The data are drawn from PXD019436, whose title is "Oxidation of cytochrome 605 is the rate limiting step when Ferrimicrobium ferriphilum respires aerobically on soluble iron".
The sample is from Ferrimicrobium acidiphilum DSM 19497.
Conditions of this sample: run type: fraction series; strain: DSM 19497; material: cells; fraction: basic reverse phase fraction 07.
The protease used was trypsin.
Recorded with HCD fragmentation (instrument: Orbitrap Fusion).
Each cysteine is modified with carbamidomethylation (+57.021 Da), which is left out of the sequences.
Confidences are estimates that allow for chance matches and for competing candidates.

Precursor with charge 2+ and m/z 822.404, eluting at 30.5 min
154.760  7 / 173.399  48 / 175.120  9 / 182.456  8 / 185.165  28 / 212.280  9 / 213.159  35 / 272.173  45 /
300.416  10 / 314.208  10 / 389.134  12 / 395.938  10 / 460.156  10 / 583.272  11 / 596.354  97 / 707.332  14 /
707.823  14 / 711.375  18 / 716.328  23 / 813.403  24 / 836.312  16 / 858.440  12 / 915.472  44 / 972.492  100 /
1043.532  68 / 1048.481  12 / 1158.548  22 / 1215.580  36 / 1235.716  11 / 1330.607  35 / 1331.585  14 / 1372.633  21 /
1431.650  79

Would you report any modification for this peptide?
No modifications to list.

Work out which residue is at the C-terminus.
R = arginine.

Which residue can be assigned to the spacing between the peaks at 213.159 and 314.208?
That is a gap of 101.049, so it matches threonine (T) (residue mass 101.048).

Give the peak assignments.
175.12 is y1; 272.17 is y2; 596.35 is y5; 711.38 is y6; 858.44 is y7; 915.47 is y8; 972.49 is y9; 1043.53 is y10; 1158.55 is y11; 1215.58 is y12; 1330.61 is y13; 1431.65 is y14; 716.33 is y14++; 213.16 is b2; 314.21 is b3; 1372.63 is b14; 707.33 is y14-H2O++; 707.82 is y14-NH3++; 583.27 is b6-H2O; 185.17 is a2; 813.40 is precursor-H2O++; 389.13 is TDGD internal

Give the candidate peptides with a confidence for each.
IVTDGDAGGFDPNIPR
Match confidence: 99%

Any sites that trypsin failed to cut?
None were missed.

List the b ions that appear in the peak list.
b2, b3 and b14.

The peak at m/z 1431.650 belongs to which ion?
The peak at m/z 1431.650 comes from y14, that is, the last 14 residues (TDGDAGGFDPNIPR), charge 1+.